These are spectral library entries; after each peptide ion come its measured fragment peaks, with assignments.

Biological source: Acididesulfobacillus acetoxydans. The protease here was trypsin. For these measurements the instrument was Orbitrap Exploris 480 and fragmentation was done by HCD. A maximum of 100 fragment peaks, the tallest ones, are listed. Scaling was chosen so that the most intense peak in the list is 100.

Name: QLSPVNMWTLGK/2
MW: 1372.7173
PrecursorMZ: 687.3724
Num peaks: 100
101.071 12 a1
120.081 5
129.067 4
129.103 67 y1-18
130.066 10
130.087 5 y1-17
147.114 11 y1
159.093 18 Imm-W
169.134 29 internal PV-28
185.093 4 internal SP
185.165 4
186.124 6 y2-18
187.145 60 internal TL-28
196.146 18
197.129 36 internal PV
204.135 31 y2
214.156 58 a2
215.139 7 internal TL
224.141 18 b2-18
225.124 15 b2-17
242.151 36 b2
311.173 26 b3-18
312.157 14 b3-17
317.220 14 y3
322.666 4
329.184 20 b3
409.210 5 b4-17
418.270 21 y4
442.214 7 internal PVNM
480.284 5
508.278 4 b5-17
514.770 6 y9-17(2+)
523.281 43 y9(2+)
529.243 4
566.799 10 y10(2+)
567.294 6
572.966 6
600.296 5
604.349 25 y5
605.341 5
609.665 8
609.996 11
615.337 15
615.669 27
616.004 12
621.346 4
622.325 5 b6-17
628.286 8
638.346 4
644.013 4
644.334 20
644.684 5
645.328 6
653.367 9
669.356 10
672.364 5
678.365 59 precursor-18(2+)
681.040 10
681.366 7
681.704 6
715.349 7
728.900 4
729.413 14
730.389 5
735.389 20 y6
753.374 7
785.410 6
786.402 4
786.911 8
787.421 9
793.930 18
794.423 22
815.427 12
818.436 6
824.409 5
849.435 58 y7
857.964 10
858.454 62
860.418 4
911.454 5
913.480 6
913.988 11
914.479 14
922.010 9
922.500 59
922.999 100
938.450 6
948.504 21 y8
949.489 5
959.467 4
979.537 5
1021.499 5
1039.497 5
1045.556 75 y9
1114.567 4
1132.590 75 y10
1147.623 7
1152.584 4 b10-18
1209.623 4 b11-18
1245.673 5 y11
How sure: near certain

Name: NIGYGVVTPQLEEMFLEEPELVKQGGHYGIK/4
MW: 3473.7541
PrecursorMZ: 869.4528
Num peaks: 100
102.056 13 Imm-E
104.054 15 Imm-M
120.081 33 Imm-F
129.103 25 y1-18
136.076 10 Imm-Y
155.119 8
183.113 13
200.141 88 a2
226.120 37 internal PQ
227.104 10 internal EP
228.135 64 b2
243.137 15 internal LE
259.095 16 internal EE
278.116 10 internal GYG
285.158 33 b3
288.206 9
339.205 16 internal PQL
340.188 16 internal PEL
349.190 10
357.215 9 internal GVVT
372.181 13 internal LEE
377.184 15 internal GYGV
468.247 27
476.251 11
480.285 14 y4
531.329 14
531.830 16
559.291 10
569.297 20
576.318 9 a6
577.304 11
587.289 13 b6-17
587.871 13
597.291 29
604.312 24 b6
645.895 9
677.845 10
686.357 22 b7-17
698.341 13
703.381 30 b7
713.399 58 y13(2+)
722.474 23
731.383 20 y7
768.918 21 y14-18(2+)
769.411 28 y14-17(2+)
777.922 24 y14(2+)
787.411 24 b8-17
797.410 11
804.427 35 b8
816.434 13
833.437 12 y15-18(2+)
841.445 9
842.439 78 y15(2+)
859.457 25 y8
863.802 14
864.124 10
864.444 14
885.456 16
886.129 12
891.123 24 y23(3+)
891.458 65 y23(3+)+i
898.990 71 y16(2+)
924.823 10 y24(3+)
925.468 10
963.496 13
972.518 75 y17(2+)
973.020 100 y17(2+)+i
987.539 32 y9
988.525 17
989.506 12
1029.546 26 b10
1038.050 25 y18(2+)
1038.545 48 y18(2+)+i
1042.495 11
1070.572 10
1083.030 12
1086.612 16 y10
1094.547 9
1102.560 35 y19(2+)
1103.545 34
1127.590 9
1142.626 10 b11
1154.588 9
1158.582 10 y20-17(2+)
1167.090 23 y20(2+)
1167.600 41 y20(2+)+i
1190.106 13
1199.698 10 y11
1223.639 24 y21(2+)
1336.187 26 y23(2+)
1354.681 9
1387.213 17
1388.187 14
1400.720 12 b13
1425.802 28 y13
1426.805 32 y13+i
1432.627 16
1436.738 10
1556.876 9
1683.844 10
How sure: near certain

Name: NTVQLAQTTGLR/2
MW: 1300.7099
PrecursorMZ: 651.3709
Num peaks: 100
101.072 5 Imm-Q
102.055 4
109.732 3
110.072 2
120.081 2
129.103 29
130.087 2
143.082 3
147.114 5
157.098 5
157.134 3 internal LA-28
159.077 2 internal TG
171.078 6
173.129 6 internal TV-28
175.120 17 y1
185.130 3 internal LA
185.166 3
187.072 3
188.104 18 a2
197.129 3
198.088 18 b2-18
201.125 5 internal TV
211.109 4
215.140 3
216.099 34 b2
226.120 3
228.136 12 internal VQ
240.135 5
242.151 3 internal QL
269.162 5
271.143 3
274.188 2
279.144 3
285.159 3
288.119 4
288.207 2 y2
297.157 22 b3-18
304.163 3
311.173 3
313.190 3 internal QLA
315.168 14 b3
341.218 2 internal VQL
345.227 4 y3
351.238 3
425.216 4 b4-18
443.224 8 b4
446.275 6 y4
485.282 8 y9-18(2+)
485.777 4 y9-17(2+)
501.321 3
526.300 2
532.290 6
532.788 7
543.292 3
543.813 2
544.776 2
547.323 16 y5
551.312 5
556.311 5 b5
590.303 3
594.811 3
609.338 5 b6-18
630.339 3
634.331 2
641.864 3
642.357 12 precursor-18(2+)
643.344 3
645.340 2
658.344 4
675.383 28 y6
697.874 5
722.413 3
729.380 4
731.404 3
746.419 74 y7
754.408 4
778.400 3
781.750 2
819.440 3
859.503 70 y8
869.483 5
897.974 2
912.491 2
934.471 4
957.462 3
969.546 4 y9-18
970.540 18 y9-17
973.520 8
987.298 3
987.564 100 y9
987.827 3
997.537 5
1054.565 3
1060.565 3
1063.559 3
1064.573 4
1086.633 28 y10
1101.614 3
1180.574 3
1197.651 4
How sure: very likely

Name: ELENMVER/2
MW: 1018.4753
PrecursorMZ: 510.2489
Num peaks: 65
102.056 15 a1
110.072 7
115.087 2
120.081 5
129.066 3
129.103 30
130.050 2
130.087 5
136.076 5
147.113 4
147.759 2
157.134 5
175.120 14 y1
185.165 6
197.129 17
215.140 20 a2
225.124 7 b2-18
226.083 3
231.117 3
243.135 6 b2
275.208 3
304.163 12 y2
385.222 3 y3-18
397.183 3
403.233 14 y3
458.311 2
461.314 2
468.208 2 b4-18
469.775 7
478.291 100
482.270 3
492.243 3
492.779 4
493.273 3
501.279 6
501.774 4
528.779 2
531.278 2
534.273 10 y4
541.294 2
559.355 3
567.300 2
571.353 2
579.326 4
590.351 3
599.243 2
626.838 3
631.291 4 y5-17
632.308 2
648.319 19 y5
664.407 2
670.431 3
686.378 2
698.428 2
742.320 2
759.341 3
760.333 7 y6-17
776.393 2
777.361 28 y6
781.449 3
788.321 3
799.456 2
807.388 7
820.468 8
890.474 4
How sure: near certain

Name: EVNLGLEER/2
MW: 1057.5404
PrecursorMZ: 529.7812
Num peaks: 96
101.072 7
102.056 15 a1
110.072 18
120.082 16
129.103 54
136.077 25
143.119 10
145.062 13
147.115 10
157.135 7
158.094 12 y1-17
159.076 5
171.116 11
173.130 11
175.091 6
175.120 45 y1
183.114 21
184.072 8
197.247 5
200.141 20
201.125 50 a2
202.086 14
207.115 17
211.109 15 b2-18
215.140 23
227.177 6
228.135 7
229.121 8 b2
242.156 7
243.137 24
244.136 5
244.169 9
245.127 5
262.158 5
269.127 9
271.178 8
286.152 19 y2-18
299.689 6
304.164 13 y2
314.174 11
325.151 38 b3-18
342.142 11
343.161 10 b3
364.143 5
367.366 5
383.199 6
392.197 9
400.268 11
401.215 22
409.223 11
416.993 6
420.707 22
421.233 8
433.209 18 y3
444.277 6
449.217 15
477.730 12
494.762 6
496.253 41
511.304 16
512.298 10
521.245 6
526.215 7
539.294 7
544.324 16
546.294 11 y4
570.339 6
603.314 100 y5
610.348 16
641.363 9
643.317 33
645.362 8
646.352 6
674.349 7
697.414 6
700.345 84
716.401 26 y6
717.389 7
729.400 6
730.396 9
744.428 6
761.397 11
787.432 11
801.391 24
813.430 10
814.423 6
815.449 17
816.474 12
817.487 7
830.445 49 y7
841.461 10
857.462 9
858.421 28
897.420 7
915.441 23
972.468 10
How sure: near certain

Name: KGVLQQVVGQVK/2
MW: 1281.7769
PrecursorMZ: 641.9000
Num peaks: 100
101.071 13 Imm-Q
101.108 6 a1
129.103 57 y1-18
130.087 8 y1-17
147.114 22 y1
155.083 11
167.047 6
169.134 45
172.110 10
175.120 21
184.072 29
186.125 7 b2
195.042 9
197.130 27
201.100 6
204.136 16
212.067 27
229.095 40
246.182 14 y2
254.153 6
285.195 10 b3
288.205 86
309.123 12
310.214 21
326.146 17
370.282 6 a4
397.223 9
398.279 8 b4
399.226 8
408.187 17
425.220 10
426.216 10
426.771 7 b8(2+)
431.262 19 y4
439.269 7
457.279 100
504.228 6
517.732 6
521.277 9
522.279 11
526.731 6
526.819 9
527.320 25
530.331 15 y5
538.303 6
539.298 9
540.296 11
541.292 6
570.256 7
571.322 74
595.342 8
596.350 9
611.285 9
621.297 27
621.629 27
621.957 15
629.311 18
629.970 9
630.323 44
631.336 31
632.331 10
633.391 17 precursor-17(2+)
633.882 9
635.972 31
636.300 83
636.632 37
646.283 7
646.779 10
653.393 6
654.393 12 b6
668.300 9
668.788 27
675.896 14
686.351 11
742.409 17
743.419 37
749.414 10
753.472 18 b7
757.469 12 y7
788.344 10
809.861 10
810.343 20
849.484 9
852.535 18 b8
855.485 9
856.505 50
857.504 60
868.498 7 y8-17
872.465 9
885.523 22 y8
909.557 11 b9
954.487 9
955.566 9
956.577 15
998.605 19 y9
1037.618 25 b10
1052.637 15
1053.622 50
1136.694 11 b11
1154.699 21 y11
How sure: near certain